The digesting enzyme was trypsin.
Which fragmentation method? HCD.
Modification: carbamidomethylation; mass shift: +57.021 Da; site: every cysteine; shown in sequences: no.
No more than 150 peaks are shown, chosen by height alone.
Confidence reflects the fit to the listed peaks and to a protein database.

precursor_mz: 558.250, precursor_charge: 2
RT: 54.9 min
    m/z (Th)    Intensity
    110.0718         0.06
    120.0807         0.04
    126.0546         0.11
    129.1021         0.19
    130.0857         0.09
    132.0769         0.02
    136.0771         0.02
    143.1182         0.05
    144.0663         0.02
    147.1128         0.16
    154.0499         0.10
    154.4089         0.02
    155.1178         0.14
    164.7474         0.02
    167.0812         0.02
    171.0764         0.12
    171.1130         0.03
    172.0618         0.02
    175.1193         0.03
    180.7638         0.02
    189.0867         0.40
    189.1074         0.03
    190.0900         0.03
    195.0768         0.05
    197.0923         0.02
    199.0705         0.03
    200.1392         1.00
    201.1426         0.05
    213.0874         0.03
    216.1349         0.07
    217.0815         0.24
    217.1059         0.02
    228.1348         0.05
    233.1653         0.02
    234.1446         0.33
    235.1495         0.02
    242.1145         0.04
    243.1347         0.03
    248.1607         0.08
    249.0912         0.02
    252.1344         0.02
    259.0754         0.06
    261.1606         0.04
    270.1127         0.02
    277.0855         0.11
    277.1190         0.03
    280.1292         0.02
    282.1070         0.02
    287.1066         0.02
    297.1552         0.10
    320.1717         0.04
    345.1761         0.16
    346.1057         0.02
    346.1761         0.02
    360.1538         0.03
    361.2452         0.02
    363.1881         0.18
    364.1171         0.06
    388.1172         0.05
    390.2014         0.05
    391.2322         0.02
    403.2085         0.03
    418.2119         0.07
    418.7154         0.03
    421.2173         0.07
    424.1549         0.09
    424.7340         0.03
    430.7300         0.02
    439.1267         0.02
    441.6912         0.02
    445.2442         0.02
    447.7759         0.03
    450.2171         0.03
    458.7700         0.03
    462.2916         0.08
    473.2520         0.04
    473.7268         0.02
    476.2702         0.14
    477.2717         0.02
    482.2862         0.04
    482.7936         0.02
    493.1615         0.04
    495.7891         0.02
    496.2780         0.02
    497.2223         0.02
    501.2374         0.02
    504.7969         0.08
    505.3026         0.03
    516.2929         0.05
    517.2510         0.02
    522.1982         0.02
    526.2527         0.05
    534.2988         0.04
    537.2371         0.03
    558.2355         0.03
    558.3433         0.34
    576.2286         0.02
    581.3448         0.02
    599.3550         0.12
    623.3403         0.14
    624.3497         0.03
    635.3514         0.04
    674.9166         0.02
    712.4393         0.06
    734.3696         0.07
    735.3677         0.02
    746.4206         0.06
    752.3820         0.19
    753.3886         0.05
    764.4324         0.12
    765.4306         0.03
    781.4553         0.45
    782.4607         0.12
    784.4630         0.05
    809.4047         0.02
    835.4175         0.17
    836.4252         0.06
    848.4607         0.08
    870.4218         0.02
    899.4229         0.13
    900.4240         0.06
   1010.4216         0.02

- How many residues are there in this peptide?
  Number of residues: 9.

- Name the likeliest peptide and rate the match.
  SEM[Oxidation]EFIESK, 0.99

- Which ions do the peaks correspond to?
  147.1128: y1, 234.1446: y2, 363.1881: y3, 476.2702: y4, 623.3403: y5, 752.3820: y6, 899.4229: y7, 450.2171: y7++, 217.0815: b2, 364.1171: b3, 493.1615: b4, 129.1021: y1-H2O, 130.0857: y1-NH3, 216.1349: y2-H2O, 345.1761: y3-H2O, 734.3696: y6-H2O, 835.4175: y7-CH4SO, 418.2119: y7-CH4SO++, 199.0705: b2-H2O, 346.1057: b3-H2O, 576.2286: b5-CH4SO, 189.0867: a2, 526.2527: p-CH4SO++, 390.2014: int. EFI, 424.1549: int. M[Oxidation]EF, 537.2371: int. M[Oxidation]EFI, 120.0807: imm. F, 190.0900: a2 iso1, 235.1495: y2 iso1, 346.1761: y3-H2O iso1, 418.7154: y7-CH4SO++ iso1, 477.2717: y4 iso1, 624.3497: y5 iso1, 735.3677: y6-H2O iso1, 753.3886: y6 iso1, 836.4252: y7-CH4SO iso1, 900.4240: y7 iso1

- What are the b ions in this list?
  b2, b3 and b4.

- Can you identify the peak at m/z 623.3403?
  Peak m/z 623.3403 -> y5: the last 5 residues (FIESK), charge 1+.

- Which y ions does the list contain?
  y1, y2, y3, y4, y5, y6 and y7.

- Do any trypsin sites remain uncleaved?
  Missed cleavages: none.